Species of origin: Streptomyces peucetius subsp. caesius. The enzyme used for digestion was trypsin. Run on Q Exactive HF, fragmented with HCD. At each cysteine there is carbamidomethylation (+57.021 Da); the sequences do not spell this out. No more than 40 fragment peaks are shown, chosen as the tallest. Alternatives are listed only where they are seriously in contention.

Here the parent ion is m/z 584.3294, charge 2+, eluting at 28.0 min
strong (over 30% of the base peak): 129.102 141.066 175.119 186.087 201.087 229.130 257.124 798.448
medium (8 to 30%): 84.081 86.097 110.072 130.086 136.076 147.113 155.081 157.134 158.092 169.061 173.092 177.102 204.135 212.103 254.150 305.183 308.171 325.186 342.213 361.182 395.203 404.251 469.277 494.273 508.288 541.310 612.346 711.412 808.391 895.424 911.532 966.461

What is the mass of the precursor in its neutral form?
1166.644 Da, found by subtracting 1.00728 from the m/z and multiplying the difference by 2.

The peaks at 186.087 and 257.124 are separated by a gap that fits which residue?
Between the peaks lies a gap of 71.037, matching alanine (A), for which the residue mass is 71.037.

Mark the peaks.
147.113 y1 | 204.135 y2 | 305.183 y3 | 404.251 y4 | 541.310 y5 | 612.346 y6 | 711.412 y7 | 798.448 y8 | 911.532 y9 | 186.087 b3 | 257.124 b4 | 129.102 y1-H2O | 130.086 y1-NH3 | 158.092 a3 | 229.130 a4 | 308.171 internal VAH | 395.203 internal SVAH | 84.081 imm(K-NH3) | 86.097 imm(L/I) | 110.072 imm(H)

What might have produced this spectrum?
GGAALSVAHVTGK
P(correct): 99%

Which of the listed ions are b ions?
b3 and b4.

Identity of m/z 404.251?
m/z 404.251 is due to y4, that is, the last 4 residues (VTGK), charge 1+.

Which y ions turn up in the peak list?
y1, y2, y3, y4, y5, y6, y7, y8 and y9.